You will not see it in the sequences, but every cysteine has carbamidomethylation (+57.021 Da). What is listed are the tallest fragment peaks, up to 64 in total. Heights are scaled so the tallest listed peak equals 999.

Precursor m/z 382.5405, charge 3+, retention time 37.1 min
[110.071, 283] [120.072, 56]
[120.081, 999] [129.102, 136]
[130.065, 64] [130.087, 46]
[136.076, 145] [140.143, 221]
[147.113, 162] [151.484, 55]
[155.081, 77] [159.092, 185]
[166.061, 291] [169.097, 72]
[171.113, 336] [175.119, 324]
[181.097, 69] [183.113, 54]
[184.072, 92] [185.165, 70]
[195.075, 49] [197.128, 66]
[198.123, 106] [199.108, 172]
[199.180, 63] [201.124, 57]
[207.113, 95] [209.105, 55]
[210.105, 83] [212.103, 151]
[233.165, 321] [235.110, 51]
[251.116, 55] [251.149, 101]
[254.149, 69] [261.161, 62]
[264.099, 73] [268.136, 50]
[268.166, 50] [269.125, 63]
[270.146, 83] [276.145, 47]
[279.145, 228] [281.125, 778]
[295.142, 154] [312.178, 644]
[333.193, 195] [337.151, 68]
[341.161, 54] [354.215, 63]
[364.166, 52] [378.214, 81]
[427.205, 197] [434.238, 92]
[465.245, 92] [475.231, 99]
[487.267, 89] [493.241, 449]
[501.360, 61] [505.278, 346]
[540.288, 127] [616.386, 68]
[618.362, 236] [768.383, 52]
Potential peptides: {"(+27.99)-HLVDLLDHR": "very likely, 85%"}
Mods: formylation on the N-terminus
Chemical formula: C50H80N16O15
Theoretical neutral mass: 1144.5989 Da
Mass error: +0.7 ppm
Explained intensity: 30%
Bonds covered: 8 of 8
Protein match: Plakophilin-4 (PKP4, Q99569)
Location: 574-582
Observed mass: 1144.600 Da
Peak assignments:
312.178: y2
493.241: b4
175.119: y1
166.061: b1
110.071: imm(H)
279.145: b2
427.205: y3
540.288: y4
251.149: a2
475.231: b4-H2O
434.238: y7++
465.245: a4
378.214: b3

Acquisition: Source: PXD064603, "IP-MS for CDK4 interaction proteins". This one is from Homo sapiens. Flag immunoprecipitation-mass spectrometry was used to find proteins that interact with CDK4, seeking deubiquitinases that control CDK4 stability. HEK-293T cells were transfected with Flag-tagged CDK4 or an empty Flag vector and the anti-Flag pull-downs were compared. Sample conditions: strain: HEK-293T; material: cells; genotype: Flag-CDK4 overexpression; treatment: anti-Flag immunoprecipitation; time: 48 h after transfection; extract: Flag M2-agarose pull-down, SDS-PAGE. The protease used was trypsin. Peptides were fragmented with HCD and the spectra were recorded on Orbitrap Fusion Lumos.